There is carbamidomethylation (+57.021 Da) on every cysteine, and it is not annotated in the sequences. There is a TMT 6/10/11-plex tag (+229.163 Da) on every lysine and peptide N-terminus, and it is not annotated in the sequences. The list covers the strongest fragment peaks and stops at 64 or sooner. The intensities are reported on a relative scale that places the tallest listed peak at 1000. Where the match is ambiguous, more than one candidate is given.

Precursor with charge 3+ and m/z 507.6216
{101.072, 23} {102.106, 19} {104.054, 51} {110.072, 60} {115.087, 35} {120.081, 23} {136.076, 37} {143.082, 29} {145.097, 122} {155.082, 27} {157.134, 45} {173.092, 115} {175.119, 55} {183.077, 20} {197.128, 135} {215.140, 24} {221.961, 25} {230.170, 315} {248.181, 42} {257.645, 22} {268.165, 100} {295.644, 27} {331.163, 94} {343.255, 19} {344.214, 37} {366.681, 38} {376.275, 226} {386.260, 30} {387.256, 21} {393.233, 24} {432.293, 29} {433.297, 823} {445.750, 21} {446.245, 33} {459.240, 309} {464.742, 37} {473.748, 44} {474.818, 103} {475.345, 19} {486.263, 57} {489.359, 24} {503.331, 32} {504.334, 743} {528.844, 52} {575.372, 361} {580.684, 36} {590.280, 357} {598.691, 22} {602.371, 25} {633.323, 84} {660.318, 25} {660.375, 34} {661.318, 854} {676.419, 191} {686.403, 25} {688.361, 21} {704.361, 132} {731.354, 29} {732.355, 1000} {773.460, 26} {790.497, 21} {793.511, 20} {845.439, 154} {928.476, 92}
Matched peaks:
immonium M: 104.054
internal AA-CO: 115.087
internal AA: 143.082
internal TA-CO: 145.097
internal TA-H2O: 155.082
internal TA: 173.092
internal LT-H2O: 197.128
internal LT: 215.140
cleaved tag: 230.170
b(1): 344.214
y(1): 376.275
y(2): 433.297
b(2): 459.240
y(3): 504.334
y(4): 575.372
b(3): 590.280
a(4): 633.323
b(4): 661.318
y(5): 676.419
a(5): 704.361
b(5): 732.355
b(6): 845.439
b(7)-H2O: 928.476
Sequence: NDMAALTAAGK (confidence 99%)
Mods: only the fixed ones | Mass error: -0.3 ppm | Matched intensity: 81% | Bond coverage: 10 of 10 | Neutral mass: 1519.843 Da | Order not fixed by the main ion series: none

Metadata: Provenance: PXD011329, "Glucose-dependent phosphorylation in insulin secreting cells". The sample comes from Rattus norvegicus. Recorded for this sample: strain: INS-1E; material: cell lysate; medium: Krebs-Ringer bicarbonate HEPES buffer; multiplexed conditions: high glucose 16.7 mM and low glucose 2.5 mM at 5, 30 and 60 min. Proteins were digested with trypsin. Source instrument: LTQ Orbitrap Elite.